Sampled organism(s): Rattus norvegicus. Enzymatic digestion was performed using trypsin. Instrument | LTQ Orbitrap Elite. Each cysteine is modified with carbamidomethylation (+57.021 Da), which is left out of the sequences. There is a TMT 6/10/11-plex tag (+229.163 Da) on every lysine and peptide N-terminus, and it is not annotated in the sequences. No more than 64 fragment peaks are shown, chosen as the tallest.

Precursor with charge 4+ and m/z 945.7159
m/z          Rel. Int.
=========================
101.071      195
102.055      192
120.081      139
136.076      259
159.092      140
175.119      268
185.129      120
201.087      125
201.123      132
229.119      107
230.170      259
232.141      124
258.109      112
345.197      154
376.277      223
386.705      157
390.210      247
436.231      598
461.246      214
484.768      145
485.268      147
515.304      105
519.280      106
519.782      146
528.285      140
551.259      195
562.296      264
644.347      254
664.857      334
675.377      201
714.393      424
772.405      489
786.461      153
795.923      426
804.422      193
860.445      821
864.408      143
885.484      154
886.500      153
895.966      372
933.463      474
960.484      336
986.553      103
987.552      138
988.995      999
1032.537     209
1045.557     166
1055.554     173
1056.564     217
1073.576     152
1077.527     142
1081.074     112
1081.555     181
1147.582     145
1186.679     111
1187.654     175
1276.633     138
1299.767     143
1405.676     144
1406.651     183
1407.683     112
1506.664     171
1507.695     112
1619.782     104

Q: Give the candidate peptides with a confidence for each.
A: DYRPIPELDVYEAEGLALDDEDVEELTASQR (prob. 99%)

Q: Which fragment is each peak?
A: y1 (175.119); y3 (390.210); y4 (461.246); y5 (562.296); y6 (675.377); y7 (804.422); y8 (933.463); y9 (1032.537); y13 (1506.664); b1 (345.197); b9^2 (664.857); b10^2 (714.393); b11^2 (795.923); b12^2 (860.445); b13^2 (895.966); b14^2 (960.484); b15^2 (988.995); internal LA (185.129); internal EA (201.087); internal LD-28 (201.123); internal LD (229.119); internal AEG (258.109); Imm-Q (101.071); Imm-E (102.055); Imm-Y (136.076); cleaved tag (230.170)

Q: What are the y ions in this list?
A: y1, y3, y4, y5, y6, y7, y8, y9 and y13.